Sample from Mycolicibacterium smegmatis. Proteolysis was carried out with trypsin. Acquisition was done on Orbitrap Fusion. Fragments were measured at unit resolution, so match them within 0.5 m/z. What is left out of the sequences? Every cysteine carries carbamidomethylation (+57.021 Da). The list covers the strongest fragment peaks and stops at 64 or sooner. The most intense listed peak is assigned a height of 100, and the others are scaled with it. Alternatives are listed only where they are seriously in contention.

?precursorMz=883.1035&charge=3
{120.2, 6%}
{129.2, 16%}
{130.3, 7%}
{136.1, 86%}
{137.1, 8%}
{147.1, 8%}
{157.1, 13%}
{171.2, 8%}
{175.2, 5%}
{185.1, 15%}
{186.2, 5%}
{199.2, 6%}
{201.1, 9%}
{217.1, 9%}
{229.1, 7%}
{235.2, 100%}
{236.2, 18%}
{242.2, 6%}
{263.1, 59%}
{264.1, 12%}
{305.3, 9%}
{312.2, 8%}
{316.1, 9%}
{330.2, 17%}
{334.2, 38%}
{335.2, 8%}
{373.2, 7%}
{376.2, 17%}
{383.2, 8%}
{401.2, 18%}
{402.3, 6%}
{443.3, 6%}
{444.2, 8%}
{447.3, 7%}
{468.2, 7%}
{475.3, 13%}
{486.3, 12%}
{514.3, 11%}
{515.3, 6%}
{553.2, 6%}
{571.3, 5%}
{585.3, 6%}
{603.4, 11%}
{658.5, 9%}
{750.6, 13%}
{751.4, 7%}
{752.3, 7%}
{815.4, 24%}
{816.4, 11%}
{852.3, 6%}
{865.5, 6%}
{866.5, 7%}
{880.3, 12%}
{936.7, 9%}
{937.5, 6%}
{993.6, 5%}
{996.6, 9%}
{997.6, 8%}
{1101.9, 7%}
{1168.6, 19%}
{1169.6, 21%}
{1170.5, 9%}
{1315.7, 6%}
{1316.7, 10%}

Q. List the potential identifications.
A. YVALTDILGAEDAFGDMDFKVAGTK [secure, 99%]

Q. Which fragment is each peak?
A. 120.2 = immonium F, 129.2 = y1-18, 136.1 = immonium Y, 147.1 = y1, 235.2 = a2, 263.1 = b2, 305.3 = y3, 316.1 = b3-18, 334.2 = b3, 376.2 = y4, 447.3 = b4, 475.3 = y5, 603.4 = y6, 658.5 = y12^2, 750.6 = y7, 865.5 = y8, 880.3 = y17^2, 936.7 = y18^2, 996.6 = y9, 1168.6 = y11, 1315.7 = y12

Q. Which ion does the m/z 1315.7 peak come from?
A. The peak at m/z 1315.7 belongs to y12, i.e. the last 12 residues (FGDMDFKVAGTK), charge 1+.